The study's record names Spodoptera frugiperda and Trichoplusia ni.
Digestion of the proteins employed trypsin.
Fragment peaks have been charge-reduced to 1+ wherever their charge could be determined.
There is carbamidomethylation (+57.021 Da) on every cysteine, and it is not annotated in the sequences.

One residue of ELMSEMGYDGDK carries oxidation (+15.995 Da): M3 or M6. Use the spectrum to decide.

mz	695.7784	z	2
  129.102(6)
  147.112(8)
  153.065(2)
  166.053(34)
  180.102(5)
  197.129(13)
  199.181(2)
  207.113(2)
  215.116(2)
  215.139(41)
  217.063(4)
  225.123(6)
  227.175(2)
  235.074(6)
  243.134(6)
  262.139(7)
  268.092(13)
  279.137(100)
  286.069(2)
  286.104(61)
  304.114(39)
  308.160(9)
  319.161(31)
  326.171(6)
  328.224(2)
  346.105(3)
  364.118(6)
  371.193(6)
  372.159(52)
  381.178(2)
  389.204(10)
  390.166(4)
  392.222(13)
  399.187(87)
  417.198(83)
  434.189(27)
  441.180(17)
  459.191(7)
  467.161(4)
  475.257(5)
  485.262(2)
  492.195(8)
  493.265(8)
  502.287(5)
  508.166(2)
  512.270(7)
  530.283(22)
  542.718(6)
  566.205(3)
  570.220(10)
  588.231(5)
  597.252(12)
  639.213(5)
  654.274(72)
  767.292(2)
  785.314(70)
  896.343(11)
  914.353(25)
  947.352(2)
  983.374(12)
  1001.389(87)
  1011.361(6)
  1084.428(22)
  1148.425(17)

Position of the modification: M3. Written out: ELM(ox)SEMGYDGDK. M3, not M6, is consistent with y7 at 785.314, y8 at 914.353 and y9 at 1001.389.

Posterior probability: 0.99
Fragment matches:
147.11: y1
262.14: y2
319.16: y3
434.19: y4
597.25: y5
654.27: y6
785.31: y7
914.35: y8
1001.39: y9
1148.43: y10
243.13: b2
390.17: b3
129.10: y1-H2O
896.34: y8-H2O
983.37: y9-H2O
492.20: y9-H2O²⁺
1084.43: y10-CH4SO
566.21: y10-NH3²⁺
225.12: b2-H2O
326.17: b3-CH4SO
372.16: b3-H2O
459.19: b4-H2O
588.23: b5-H2O
215.14: a2
217.06: M(ox)S-H2O internal
235.07: M(ox)S internal
346.11: M(ox)SE-H2O internal
364.12: M(ox)SE internal
467.16: MGYD internal